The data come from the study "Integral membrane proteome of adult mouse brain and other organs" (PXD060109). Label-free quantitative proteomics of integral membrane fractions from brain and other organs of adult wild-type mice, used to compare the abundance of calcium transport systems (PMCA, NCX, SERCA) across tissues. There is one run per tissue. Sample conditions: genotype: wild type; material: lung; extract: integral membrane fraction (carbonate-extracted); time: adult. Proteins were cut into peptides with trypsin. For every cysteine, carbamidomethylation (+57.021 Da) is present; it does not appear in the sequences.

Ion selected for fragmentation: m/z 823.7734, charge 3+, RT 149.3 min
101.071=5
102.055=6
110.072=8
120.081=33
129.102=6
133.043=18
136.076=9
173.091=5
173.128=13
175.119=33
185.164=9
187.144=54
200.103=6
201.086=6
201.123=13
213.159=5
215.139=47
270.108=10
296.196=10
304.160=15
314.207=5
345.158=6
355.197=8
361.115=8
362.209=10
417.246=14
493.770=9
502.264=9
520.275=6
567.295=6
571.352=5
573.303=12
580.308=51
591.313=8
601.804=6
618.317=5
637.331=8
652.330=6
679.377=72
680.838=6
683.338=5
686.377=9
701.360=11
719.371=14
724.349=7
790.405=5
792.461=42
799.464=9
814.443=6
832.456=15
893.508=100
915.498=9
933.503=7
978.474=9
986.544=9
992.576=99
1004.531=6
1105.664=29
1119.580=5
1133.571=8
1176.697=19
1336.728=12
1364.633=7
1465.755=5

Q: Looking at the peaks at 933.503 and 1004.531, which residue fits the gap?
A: The peaks are 71.028 apart, matching alanine (A) with residue mass 71.037.

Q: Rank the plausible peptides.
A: TLFSAAQLTAECAIVTLVYLER
Certainty: almost certain

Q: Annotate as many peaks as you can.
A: {"y7": 893.51, "y8": 992.58, "y5": 679.38, "a2": 187.14, "y4": 580.31, "b2": 215.14, "y6": 792.46, "y1": 175.12, "imm(F)": 120.08, "y9": 1105.66, "y10": 1176.70, "imm(C(cam))": 133.04, "y2": 304.16, "b8": 832.46, "b7": 719.37, "y3": 417.25, "int. VT": 201.12, "int. VT-CO": 173.13, "b6-H2O": 573.30, "y11": 1336.73, "b7-H2O": 701.36, "int. IVT-H2O": 296.20, "b3": 362.21, "int. IV-CO": 185.16, "imm(Y)": 136.08, "b9-H2O": 915.50, "b5-H2O": 502.26, "int. AEC": 361.12, "b6": 591.31, "b9": 933.50, "int. AE": 201.09, "b8-H2O": 814.44, "b10": 1004.53, "b5": 520.28, "int. CAI": 345.16, "int. AQ": 200.10, "imm(E)": 102.06, "int. IV": 213.16, "int. IVT": 314.21, "int. TA": 173.09, "y20-NH3++": 1119.58, "imm(Q)": 101.07}

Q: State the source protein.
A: Cyclin-Y (Ccny, Q8BGU5), residues 177 to 198 (other genes whose proteins hold it: 1).